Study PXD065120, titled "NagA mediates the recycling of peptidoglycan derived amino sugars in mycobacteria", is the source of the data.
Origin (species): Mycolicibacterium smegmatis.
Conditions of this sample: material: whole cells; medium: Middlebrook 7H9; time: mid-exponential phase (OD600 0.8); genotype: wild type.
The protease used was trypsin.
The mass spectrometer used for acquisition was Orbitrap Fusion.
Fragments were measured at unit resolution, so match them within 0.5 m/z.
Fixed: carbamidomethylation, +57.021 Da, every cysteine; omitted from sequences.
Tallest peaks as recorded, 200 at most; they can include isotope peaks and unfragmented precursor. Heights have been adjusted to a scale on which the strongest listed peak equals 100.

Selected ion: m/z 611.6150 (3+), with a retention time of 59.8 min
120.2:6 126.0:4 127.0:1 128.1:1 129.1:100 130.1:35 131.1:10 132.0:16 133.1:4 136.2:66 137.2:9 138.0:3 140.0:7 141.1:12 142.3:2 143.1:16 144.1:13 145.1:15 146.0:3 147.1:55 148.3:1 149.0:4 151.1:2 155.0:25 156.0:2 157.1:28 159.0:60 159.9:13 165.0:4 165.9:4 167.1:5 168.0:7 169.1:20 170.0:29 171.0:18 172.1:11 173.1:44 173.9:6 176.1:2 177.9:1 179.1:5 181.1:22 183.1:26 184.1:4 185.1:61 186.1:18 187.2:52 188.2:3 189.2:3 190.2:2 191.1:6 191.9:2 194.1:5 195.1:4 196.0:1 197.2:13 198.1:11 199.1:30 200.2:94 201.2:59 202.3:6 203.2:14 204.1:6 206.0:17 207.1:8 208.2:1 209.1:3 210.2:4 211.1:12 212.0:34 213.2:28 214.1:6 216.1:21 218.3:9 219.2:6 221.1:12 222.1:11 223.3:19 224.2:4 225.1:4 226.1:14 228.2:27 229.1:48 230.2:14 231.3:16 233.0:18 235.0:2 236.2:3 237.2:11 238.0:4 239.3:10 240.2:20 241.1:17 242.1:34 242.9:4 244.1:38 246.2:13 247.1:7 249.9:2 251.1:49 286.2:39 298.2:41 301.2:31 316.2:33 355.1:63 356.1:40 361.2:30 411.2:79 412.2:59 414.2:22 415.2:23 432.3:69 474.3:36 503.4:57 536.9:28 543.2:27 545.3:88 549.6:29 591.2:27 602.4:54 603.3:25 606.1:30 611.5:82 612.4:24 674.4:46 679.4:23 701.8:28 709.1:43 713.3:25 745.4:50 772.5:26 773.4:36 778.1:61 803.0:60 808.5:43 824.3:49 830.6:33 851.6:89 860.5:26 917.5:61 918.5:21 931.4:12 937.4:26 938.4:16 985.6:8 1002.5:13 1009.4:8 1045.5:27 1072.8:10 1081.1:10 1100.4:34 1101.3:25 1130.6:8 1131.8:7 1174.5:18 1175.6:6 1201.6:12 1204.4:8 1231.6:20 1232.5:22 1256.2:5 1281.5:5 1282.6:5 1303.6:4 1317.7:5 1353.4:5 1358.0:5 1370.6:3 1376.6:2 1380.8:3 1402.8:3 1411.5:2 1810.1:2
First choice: MFEDREEYMVASVAR (99%)
PTMs: none; Chemical formula: C78H121N21O26S2; Theoretical neutral mass: 1831.8233 Da; Protein match: acyl-CoA oxidase (MSMEG_4474, A0R0Q9); Measured neutral mass: 1831.823 Da; Residues whose order the peaks leave open: D4-R5, S12-V13, A14-R15
Peaks accounted for:
120.2 → F immonium
136.2 → Y immonium
157.1 → y1-H2O
228.2 → y2-H2O
246.2 → y2
251.1 → a2
432.3 → y4
503.4 → y5
602.4 → y6
603.3 → y6 iso1
606.1 → precursor-H2O 3+
679.4 → b5
701.8 → b11 2+
713.3 → y12 2+
778.1 → y13 2+
808.5 → b6
851.6 → y14 2+
937.4 → b7
938.4 → b7 iso1
1100.4 → b8
1101.3 → b8 iso1
1231.6 → b9